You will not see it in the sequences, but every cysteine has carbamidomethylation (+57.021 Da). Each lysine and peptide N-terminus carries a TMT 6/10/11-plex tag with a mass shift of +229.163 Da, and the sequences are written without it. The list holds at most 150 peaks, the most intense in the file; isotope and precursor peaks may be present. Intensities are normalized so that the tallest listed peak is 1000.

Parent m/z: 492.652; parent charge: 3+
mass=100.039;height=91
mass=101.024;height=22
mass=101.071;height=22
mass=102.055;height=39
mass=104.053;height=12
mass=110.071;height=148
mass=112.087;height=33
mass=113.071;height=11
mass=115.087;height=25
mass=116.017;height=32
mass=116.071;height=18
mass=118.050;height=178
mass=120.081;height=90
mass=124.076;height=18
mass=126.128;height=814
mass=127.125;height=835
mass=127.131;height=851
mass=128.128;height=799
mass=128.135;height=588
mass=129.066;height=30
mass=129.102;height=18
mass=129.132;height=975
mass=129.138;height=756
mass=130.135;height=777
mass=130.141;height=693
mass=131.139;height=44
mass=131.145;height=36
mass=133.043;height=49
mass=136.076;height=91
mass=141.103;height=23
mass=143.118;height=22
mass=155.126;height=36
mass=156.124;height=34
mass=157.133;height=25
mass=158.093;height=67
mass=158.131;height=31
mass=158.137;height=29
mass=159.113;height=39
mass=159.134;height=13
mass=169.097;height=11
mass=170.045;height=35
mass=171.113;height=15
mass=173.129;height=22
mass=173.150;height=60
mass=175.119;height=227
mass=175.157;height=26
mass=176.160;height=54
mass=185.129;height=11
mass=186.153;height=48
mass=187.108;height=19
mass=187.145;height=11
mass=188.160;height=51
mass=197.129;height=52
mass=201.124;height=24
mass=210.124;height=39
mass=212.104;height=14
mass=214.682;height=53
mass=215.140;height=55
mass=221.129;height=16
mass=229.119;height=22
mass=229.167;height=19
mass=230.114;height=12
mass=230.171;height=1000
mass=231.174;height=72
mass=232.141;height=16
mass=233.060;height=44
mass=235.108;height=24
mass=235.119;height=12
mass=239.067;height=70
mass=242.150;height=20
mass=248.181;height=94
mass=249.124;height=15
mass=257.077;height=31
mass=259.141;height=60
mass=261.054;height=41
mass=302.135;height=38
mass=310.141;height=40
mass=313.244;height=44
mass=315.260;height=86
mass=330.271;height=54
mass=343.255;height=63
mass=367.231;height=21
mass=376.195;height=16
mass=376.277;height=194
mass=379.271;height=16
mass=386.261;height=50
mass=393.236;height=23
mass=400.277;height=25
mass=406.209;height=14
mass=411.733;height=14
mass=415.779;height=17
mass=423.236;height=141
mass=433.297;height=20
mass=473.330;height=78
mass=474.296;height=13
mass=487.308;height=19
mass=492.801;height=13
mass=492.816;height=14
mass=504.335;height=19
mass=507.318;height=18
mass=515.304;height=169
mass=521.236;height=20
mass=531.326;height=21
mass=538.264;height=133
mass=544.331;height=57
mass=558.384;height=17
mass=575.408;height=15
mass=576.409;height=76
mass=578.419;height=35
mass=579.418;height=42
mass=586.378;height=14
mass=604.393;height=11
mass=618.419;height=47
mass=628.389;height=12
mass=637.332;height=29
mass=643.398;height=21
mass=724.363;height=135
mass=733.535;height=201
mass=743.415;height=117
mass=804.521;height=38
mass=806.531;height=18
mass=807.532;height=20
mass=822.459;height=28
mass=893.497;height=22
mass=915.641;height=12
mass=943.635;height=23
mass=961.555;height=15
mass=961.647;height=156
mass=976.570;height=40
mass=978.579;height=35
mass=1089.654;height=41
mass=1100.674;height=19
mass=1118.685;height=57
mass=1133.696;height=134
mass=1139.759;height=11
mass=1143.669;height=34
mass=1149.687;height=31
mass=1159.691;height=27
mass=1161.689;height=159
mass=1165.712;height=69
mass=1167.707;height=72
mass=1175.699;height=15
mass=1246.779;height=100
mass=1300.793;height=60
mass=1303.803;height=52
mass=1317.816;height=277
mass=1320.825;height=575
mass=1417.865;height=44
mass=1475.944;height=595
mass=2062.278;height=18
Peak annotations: 126.128 = reporter ion | 127.125 = reporter ion | 127.131 = reporter ion | 128.128 = reporter ion | 128.135 = reporter ion | 129.132 = reporter ion | 129.138 = reporter ion | 130.135 = reporter ion | 130.141 = reporter ion | 131.139 = reporter ion | 131.145 = reporter ion | 230.171 = whole tag | 231.174 = whole tag+i | 315.260 = a1 | 343.255 = b1 | 376.277 = y1 | 400.277 = b2 | 415.779 = y3-H2O^2 | 487.308 = a3 | 515.304 = b3 | 628.389 = b4 | 733.535 = y2 | 743.415 = b5 | 943.635 = y4-H2O | 961.647 = y4 | 1100.674 = b6 | 1133.696 = y6 | 1475.944 = p
Hits:
1. IGDLDKK - good
PTMs: only the fixed ones
Molecular formula: C58[13C]12H121N12[15N]3O18
Explained intensity: 64%
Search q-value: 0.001
Protein match: Gamma-aminobutyric acid receptor-associated protein (GABARAP, O95166)
Position in protein: 41-47
Protein's organism: Homo sapiens
Measured neutral mass: 1474.934 Da

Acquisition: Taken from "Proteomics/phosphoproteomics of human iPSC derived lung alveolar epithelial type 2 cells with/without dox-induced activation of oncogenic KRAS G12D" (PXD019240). The biological source of the sample is Homo sapiens. Experimental condition: strain: iPSC line with NKX2-1 GFP and SFTPC tdTomato reporters; material: iPSC-derived alveolar epithelial type 2 cells; genotype: doxycycline-inducible KRAS G12D in AAVS1; extract: whole proteome; tmt mix: doxycycline vs vehicle. The protein sample was treated with trypsin for digestion. Acquisition was done on Q Exactive HF-X. Fragment peaks have been charge-reduced to 1+ wherever their charge could be determined.